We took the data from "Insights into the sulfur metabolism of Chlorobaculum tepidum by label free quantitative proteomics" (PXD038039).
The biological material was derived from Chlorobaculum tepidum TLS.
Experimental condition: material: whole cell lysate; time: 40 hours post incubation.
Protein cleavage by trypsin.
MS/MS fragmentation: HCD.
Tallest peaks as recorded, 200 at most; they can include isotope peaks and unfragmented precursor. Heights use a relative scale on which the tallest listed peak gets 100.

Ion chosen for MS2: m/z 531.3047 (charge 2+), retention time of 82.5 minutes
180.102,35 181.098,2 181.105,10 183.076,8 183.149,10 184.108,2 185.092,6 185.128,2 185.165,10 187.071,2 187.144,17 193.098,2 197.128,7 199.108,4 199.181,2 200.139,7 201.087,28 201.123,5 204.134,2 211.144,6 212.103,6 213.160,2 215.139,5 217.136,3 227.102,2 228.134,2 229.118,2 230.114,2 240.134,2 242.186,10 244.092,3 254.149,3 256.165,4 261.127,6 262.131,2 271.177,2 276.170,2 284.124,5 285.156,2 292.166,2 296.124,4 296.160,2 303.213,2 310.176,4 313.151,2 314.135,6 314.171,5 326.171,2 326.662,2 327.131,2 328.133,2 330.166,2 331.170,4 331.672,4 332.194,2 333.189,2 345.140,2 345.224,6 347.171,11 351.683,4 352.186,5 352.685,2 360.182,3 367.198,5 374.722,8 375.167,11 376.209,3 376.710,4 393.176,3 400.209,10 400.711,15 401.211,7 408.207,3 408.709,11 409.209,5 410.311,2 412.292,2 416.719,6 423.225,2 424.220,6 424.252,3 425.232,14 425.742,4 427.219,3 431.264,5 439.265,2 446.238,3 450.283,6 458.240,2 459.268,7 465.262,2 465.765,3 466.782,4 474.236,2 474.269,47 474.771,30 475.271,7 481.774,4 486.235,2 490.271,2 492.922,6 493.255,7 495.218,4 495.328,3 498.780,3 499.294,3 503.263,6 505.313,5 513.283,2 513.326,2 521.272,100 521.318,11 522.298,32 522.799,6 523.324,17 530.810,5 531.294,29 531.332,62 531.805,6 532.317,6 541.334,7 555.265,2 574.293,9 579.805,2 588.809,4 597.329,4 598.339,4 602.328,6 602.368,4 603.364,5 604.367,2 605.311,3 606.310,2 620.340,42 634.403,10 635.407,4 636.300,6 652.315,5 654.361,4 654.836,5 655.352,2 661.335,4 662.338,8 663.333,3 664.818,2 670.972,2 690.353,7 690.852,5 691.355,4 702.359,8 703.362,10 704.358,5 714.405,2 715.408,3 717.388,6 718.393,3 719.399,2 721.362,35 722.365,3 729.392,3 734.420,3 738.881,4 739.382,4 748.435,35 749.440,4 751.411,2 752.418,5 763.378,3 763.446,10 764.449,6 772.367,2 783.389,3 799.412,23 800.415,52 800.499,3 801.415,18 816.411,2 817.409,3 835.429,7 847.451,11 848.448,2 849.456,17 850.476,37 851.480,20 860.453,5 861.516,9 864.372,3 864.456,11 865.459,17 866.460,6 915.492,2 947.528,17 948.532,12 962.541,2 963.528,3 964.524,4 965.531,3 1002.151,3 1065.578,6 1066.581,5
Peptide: EAIKVPGGYK
Reliability: 99%
Mass error: +3.0 ppm
Intensity explained: 24%
Bonds covered: 9 of 9
Protein match: AcrB/AcrD/AcrF family protein (CT2047, Q8KAV4)
Species: Chlorobaculum tepidum
Order not fixed by the main ion series: none
Marked peaks: 183.076 (b2-H2O+), 201.087 (b2+), 212.103 (int. PGG), 254.149 (int. VPG), 292.166 (y2-H2O+), 296.160 (b3-H2O+), 310.176 (y2+), 314.171 (b3+), 367.198 (y3+), 374.722 (y7++), 375.167 (int. PGGY), 412.292 (int. AIKV), 424.220 (y4+), 424.252 (b4-H2O+), 431.264 (y8++), 466.782 (y9++), 521.272 (y5+), 522.298 (p-H2O++), 522.799 (p-H2O++ 13C), 523.324 (b5-H2O+), 541.334 (b5+), 620.340 (y6+), 734.420 (b8-H2O+), 748.435 (y7+), 749.440 (y7+ 13C), 861.516 (y8+), 915.492 (b9+)